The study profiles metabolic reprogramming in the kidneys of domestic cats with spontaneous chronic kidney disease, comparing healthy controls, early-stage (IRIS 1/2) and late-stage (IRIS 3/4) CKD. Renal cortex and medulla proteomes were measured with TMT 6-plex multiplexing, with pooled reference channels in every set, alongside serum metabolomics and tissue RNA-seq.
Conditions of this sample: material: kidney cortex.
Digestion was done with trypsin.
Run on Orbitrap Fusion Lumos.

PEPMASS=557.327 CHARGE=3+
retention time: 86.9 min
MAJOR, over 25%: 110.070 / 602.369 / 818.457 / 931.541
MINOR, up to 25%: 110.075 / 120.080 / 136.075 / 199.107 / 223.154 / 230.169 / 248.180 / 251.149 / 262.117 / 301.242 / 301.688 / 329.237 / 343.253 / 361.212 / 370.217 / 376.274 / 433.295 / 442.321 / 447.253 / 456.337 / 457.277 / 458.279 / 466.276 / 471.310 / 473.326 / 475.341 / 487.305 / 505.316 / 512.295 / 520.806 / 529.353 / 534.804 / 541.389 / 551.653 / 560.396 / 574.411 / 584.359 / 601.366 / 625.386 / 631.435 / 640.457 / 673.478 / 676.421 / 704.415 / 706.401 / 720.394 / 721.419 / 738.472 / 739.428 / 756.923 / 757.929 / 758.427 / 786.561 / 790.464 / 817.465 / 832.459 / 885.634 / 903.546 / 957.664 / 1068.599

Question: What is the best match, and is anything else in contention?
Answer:
1. (tmt)-VEVFNLHPEK(tmt), probability 99%

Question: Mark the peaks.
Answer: 376.27 (y1) | 505.32 (y2) | 602.37 (y3) | 301.69 (y3++) | 739.43 (y4) | 370.22 (y4++) | 329.24 (b1) | 458.28 (b2) | 704.42 (b4) | 818.46 (b5) | 931.54 (b6) | 1068.60 (b7) | 534.80 (b7++) | 487.31 (y2-H2O) | 584.36 (y3-H2O) | 721.42 (y4-H2O) | 361.21 (y4-H2O++) | 301.24 (a1) | 529.35 (a3) | 676.42 (a4) | 790.46 (a5) | 903.55 (a6) | 551.65 (prec-NH3+++) | 223.15 (int. LH-CO) | 251.15 (int. LH) | 262.12 (int. FN) | 110.07 (Imm-H) | 120.08 (Imm-F) | 230.17 (cleaved tag)

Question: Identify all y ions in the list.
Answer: y1, y2, y3 and y4.

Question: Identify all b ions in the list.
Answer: b1, b2, b4, b5, b6 and b7.

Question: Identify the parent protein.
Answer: ADP-ribosyl cyclase/cyclic ADP-ribose hydrolase 1 (CD38, A0ABI7YHT3), residues 232 to 241.

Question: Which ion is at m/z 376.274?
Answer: m/z 376.274 is identified as y1, representing the last residue (K), charge 1+.